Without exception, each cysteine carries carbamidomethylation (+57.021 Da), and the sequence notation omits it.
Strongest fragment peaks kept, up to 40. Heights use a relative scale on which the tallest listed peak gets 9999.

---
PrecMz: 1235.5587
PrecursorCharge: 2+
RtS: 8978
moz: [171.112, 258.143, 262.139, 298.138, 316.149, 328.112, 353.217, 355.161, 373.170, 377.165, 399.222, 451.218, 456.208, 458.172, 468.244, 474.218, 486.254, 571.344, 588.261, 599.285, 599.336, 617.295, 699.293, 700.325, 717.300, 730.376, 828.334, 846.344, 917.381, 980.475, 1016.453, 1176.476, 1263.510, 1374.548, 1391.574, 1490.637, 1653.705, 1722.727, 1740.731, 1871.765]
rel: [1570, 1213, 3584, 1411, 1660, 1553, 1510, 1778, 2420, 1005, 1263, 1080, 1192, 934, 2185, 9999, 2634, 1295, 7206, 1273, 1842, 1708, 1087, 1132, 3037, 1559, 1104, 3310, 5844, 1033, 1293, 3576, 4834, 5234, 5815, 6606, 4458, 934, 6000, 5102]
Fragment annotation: y2 262.139, y3 377.165, y4 474.218, y5 588.261, y6 717.300, y7 846.344, y8 917.381, y9 1016.453, y10 1176.476, y11 1263.510, y12 1391.574, y13 1490.637, y14 1653.705, y15 1740.731, y16 1871.765, b2 171.112, b4 399.222, b5 486.254, b6 599.336, b7 730.376, b9 980.475, y4-H2O 456.208, y6-H2O 699.293, y7-H2O 828.334, y12-NH3 1374.548, y15-H2O 1722.727, b5-H2O 468.244, a6 571.344, internal IDS-H2O 298.138, internal IDS 316.149, internal PDD 328.112
Match: GLIDSLMSYVQSCVAEENPDDK
P(correct): 99%
Mass error: -0.4 ppm
From protein: Plakophilin 1 (PKP1, A0A671YI06)
Organism: Sparus aurata
Precursor neutral mass: 2469.103 Da
Residues the ladder does not order: G1-L2, I3-D4, D21-K22

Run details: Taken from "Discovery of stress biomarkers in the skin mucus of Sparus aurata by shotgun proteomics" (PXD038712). Organism(s): Sparus aurata. Sample details: material: skin mucus; treatment: hypoxia. Protease used: trypsin. Instrument of acquisition: Q Exactive.